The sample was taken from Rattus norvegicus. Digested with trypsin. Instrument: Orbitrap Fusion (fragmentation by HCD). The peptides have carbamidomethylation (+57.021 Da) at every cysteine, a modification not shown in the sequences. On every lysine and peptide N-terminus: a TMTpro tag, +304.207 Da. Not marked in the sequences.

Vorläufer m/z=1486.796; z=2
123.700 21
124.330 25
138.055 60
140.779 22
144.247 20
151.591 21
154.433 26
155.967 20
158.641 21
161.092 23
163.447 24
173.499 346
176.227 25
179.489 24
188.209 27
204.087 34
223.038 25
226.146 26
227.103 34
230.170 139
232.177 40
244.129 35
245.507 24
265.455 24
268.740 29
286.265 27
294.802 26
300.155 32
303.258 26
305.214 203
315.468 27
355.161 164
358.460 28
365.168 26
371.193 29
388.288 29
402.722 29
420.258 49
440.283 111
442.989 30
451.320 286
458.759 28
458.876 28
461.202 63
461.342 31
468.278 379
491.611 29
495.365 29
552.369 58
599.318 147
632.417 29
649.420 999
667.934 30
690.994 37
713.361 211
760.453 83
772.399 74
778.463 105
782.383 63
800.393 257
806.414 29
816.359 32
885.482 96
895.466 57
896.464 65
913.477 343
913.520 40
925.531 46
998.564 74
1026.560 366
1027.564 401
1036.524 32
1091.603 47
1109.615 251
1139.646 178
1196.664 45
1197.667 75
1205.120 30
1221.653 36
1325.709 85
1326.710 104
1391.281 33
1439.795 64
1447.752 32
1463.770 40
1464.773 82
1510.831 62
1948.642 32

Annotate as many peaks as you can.
* 227.103 = int PE
* 300.155 = int IGE
* 305.214 = cleaved tag
* 355.161 = int PEQ
* 371.193 = int GELA
* 440.283 = a1
* 451.320 = y1
* 461.202 = int PSFE
* 468.278 = b1
* 552.369 = y2
* 599.318 = b2
* 649.420 = y3
* 713.361 = b3
* 760.453 = y4-18
* 772.399 = a4
* 778.463 = y4
* 782.383 = b4-18
* 800.393 = b4
* 885.482 = a5
* 895.466 = b5-18
* 896.464 = b5-18+i
* 913.477 = b5
* 925.531 = y5
* 998.564 = a6
* 1026.560 = b6
* 1027.564 = b6+i
* 1091.603 = y7-18
* 1109.615 = y7
* 1139.646 = b7
* 1196.664 = b8
* 1325.709 = b9
* 1326.710 = b9+i
* 1463.770 = y10

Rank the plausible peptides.
- YMNSLLIGELAPEQPSFEPTK [99%]

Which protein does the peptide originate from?
Acyl-CoA (8-3)-desaturase (Fads1, Q920R3), residues 87 to 107.